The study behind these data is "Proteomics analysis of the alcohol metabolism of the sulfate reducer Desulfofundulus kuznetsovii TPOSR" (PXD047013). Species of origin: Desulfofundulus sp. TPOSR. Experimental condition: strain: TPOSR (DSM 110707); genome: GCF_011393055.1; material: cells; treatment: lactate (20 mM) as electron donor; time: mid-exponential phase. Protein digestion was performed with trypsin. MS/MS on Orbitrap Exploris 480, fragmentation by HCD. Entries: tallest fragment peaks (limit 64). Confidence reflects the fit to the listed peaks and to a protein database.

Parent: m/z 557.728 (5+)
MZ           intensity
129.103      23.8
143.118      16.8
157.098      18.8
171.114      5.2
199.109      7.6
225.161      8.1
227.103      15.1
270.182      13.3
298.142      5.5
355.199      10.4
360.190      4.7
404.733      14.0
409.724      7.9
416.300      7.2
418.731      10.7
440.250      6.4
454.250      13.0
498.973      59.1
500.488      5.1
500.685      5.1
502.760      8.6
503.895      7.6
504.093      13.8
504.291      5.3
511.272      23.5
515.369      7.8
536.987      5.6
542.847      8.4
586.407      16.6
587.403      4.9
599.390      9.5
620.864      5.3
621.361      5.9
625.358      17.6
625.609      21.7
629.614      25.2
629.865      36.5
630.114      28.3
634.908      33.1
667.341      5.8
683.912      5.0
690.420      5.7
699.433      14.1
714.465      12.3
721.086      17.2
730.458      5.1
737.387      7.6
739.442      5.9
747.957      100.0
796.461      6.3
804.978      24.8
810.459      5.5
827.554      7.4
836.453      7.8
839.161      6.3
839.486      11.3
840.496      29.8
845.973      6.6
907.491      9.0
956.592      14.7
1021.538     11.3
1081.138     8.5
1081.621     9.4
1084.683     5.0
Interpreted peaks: -
Possible identities: unidentified
Precursor neutral mass: 2783.604 Da